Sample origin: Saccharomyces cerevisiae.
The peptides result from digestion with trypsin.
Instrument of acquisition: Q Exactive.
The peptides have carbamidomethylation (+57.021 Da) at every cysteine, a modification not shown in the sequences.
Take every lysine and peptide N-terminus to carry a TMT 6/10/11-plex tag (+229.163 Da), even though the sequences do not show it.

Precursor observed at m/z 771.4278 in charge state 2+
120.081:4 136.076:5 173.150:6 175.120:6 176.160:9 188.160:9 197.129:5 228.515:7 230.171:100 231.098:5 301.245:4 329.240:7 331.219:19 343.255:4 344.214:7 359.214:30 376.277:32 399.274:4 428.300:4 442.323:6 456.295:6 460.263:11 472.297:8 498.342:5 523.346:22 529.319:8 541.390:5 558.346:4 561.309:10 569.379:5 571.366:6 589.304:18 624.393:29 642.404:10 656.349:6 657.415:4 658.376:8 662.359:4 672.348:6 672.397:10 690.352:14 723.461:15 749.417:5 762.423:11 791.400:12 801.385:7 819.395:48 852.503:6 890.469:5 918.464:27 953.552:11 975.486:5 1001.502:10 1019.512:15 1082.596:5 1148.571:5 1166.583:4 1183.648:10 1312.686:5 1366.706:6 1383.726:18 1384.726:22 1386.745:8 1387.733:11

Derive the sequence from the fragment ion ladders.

At charge 2+, a precursor m/z of 771.4278 gives a neutral mass of 1540.841 Da.

Take water plus a proton (19.018) as the start and read the y series from the C-terminus:
y1 376.277: +357.259 = K(+229.16)
y2 523.346: +147.069 = F
y3 624.393: +101.047 = T
y4 723.461: +99.068 = V
y5 852.503: +129.042 = E
y6 953.552: +101.049 = T
y7 1082.596: +129.044 = E
y8 1183.648: +101.052 = T
Mass difference, last y ion to MH+: 358.20 = E with the terminal +229.16

b series | from N-terminus | start H+ (1.007):
b1 359.214: +358.207 = E with the terminal +229.16
b2 460.263: +101.049 = T
b3 589.304: +129.041 = E
b4 690.352: +101.048 = T
b5 819.395: +129.043 = E
b6 918.464: +99.069 = V
b7 1019.512: +101.048 = T
b8 1166.583: +147.071 = F
The whole peptide (MH+ - H2O) lies 357.25 above the last b ion, matching K(+229.16)

Matched peptide: ETETEVTFK. Calculated mass: 1540.839 Da.

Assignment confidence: firm
What each peak is:
376.277,y1
523.346,y2
624.393,y3
723.461,y4
852.503,y5
953.552,y6
1082.596,y7
1183.648,y8
359.214,b1
460.263,b2
589.304,b3
690.352,b4
819.395,b5
918.464,b6
1019.512,b7
1166.583,b8
672.348,b4-H2O
801.385,b5-H2O
1001.502,b7-H2O
1148.571,b8-H2O
331.219,a1
561.309,a3
662.359,a4
791.400,a5
890.469,a6
762.423,prec-H2O++
231.098,internal TE
120.081,immonium F
230.171,whole tag